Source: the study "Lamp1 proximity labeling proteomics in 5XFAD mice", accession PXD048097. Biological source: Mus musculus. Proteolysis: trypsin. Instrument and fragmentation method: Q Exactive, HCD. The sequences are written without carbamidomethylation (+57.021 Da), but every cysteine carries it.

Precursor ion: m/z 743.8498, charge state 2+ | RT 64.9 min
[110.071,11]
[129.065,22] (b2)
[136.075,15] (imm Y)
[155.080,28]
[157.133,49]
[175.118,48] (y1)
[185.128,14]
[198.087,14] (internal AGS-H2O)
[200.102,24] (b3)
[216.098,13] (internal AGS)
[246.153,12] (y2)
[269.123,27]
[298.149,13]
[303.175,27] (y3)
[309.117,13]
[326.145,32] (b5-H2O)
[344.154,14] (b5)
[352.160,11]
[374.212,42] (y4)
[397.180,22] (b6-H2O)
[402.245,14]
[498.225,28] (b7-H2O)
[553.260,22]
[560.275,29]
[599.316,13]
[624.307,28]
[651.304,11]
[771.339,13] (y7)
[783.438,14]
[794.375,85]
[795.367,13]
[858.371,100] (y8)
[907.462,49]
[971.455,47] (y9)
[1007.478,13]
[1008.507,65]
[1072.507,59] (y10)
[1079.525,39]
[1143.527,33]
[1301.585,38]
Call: AGAGSATLSM(+31.99)AYAGAR (90%)
Molecular formula: C60H99N19O23S
Theoretical neutral mass: 1485.6882 Da
Share of listed intensity explained: 45%
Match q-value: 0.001